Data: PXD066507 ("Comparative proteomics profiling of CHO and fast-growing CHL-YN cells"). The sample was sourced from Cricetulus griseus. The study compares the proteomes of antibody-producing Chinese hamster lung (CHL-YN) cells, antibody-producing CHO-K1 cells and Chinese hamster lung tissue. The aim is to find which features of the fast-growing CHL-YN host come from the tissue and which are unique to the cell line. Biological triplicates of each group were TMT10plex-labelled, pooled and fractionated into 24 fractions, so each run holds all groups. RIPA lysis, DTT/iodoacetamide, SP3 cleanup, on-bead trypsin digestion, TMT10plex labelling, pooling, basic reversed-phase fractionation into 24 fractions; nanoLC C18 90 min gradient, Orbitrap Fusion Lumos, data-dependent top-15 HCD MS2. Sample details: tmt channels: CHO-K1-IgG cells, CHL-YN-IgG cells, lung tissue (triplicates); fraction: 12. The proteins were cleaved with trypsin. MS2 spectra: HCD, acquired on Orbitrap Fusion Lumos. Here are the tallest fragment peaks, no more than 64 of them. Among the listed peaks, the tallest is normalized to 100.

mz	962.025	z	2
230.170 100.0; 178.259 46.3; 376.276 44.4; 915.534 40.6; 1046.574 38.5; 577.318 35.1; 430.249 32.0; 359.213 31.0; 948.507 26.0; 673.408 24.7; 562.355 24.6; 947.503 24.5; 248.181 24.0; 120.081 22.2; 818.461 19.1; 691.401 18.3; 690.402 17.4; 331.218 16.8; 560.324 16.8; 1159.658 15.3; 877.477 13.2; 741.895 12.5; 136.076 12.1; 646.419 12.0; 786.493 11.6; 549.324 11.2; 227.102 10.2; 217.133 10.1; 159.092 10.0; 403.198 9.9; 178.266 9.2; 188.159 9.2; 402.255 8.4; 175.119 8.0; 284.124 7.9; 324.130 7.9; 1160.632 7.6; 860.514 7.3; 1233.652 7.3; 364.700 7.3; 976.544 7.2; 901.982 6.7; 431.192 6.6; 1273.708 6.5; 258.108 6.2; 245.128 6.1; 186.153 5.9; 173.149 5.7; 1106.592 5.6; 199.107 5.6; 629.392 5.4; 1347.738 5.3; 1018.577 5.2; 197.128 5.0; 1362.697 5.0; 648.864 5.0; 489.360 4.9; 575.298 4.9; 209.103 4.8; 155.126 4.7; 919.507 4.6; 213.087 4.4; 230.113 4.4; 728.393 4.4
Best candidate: [TMT6plex]-EAFLQEVWEWK[TMT6plex]
ID confidence: 99%
PTMs: a TMT 6/10/11-plex tag on the N-terminus and a TMT 6/10/11-plex tag on K11
Formula: C87[13C]8H137N17[15N]2O23
Cleavages seen: 10 of 10
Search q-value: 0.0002
Peak labels:
  230.170 whole tag
  376.276 y1
  1046.574 b7
  577.318 b3
  430.249 b2
  359.213 b1
  948.507 b6+i
  562.355 y2
  947.503 b6
  120.081 Imm-F
  818.461 b5
  691.401 y3
  690.402 b4
  331.218 a1
  877.477 y4
  549.324 a3
  159.092 Imm-W
  402.255 a2
  1233.652 y7
  976.544 y5
  258.108 int. QE
  1018.577 a7
  919.507 a6
  230.113 int. QE-28